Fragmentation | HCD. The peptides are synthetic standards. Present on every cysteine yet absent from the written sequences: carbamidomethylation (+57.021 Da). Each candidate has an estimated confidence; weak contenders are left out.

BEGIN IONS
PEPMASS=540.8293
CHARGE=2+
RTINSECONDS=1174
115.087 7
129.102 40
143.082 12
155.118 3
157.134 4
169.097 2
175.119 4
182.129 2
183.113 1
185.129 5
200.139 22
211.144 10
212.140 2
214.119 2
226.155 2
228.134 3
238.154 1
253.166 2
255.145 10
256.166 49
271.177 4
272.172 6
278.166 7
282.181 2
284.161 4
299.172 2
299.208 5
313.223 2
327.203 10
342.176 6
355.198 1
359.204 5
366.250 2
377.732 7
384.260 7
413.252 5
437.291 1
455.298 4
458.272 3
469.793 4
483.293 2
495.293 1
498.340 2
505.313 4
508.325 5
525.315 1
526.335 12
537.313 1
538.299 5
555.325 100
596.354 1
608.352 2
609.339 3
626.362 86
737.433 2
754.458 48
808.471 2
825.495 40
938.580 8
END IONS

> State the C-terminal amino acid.
R, arginine.

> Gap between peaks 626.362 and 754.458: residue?
Subtraction gives 128.096, which matches the residue mass of lysine (K) (128.095).

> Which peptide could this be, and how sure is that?
AALAKAPVSPR (secure, 99%)

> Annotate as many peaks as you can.
y1 175.119
y2 272.172
y3 359.204
y4 458.272
y5 555.325
y5^2 278.166
y6 626.362
y7 754.458
y7^2 377.732
y8 825.495
y8^2 413.252
y9 938.580
y9^2 469.793
y10^2 505.313
b2 143.082
b3 256.166
b4 327.203
b5 455.298
b6 526.335
y2-NH3 255.145
y3-NH3 342.176
y5-H2O 537.313
y5-NH3 538.299
y6-H2O 608.352
y6-NH3 609.339
y7-NH3 737.433
y8-NH3 808.471
b3-H2O 238.154
b5-H2O 437.291
b6-H2O 508.325
a2 115.087
a4 299.208
a6 498.340
int(AL-CO) 157.134
int(AP) 169.097
int(AL) 185.129
int(AK) 200.139
int(AKA) 271.177
int(PVS) 284.161
int(LAK) 313.223
int(APVS) 355.198
int(ALAK) 384.260

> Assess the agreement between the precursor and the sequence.
m/z (calc) = 540.8298; error = -1.0 ppm.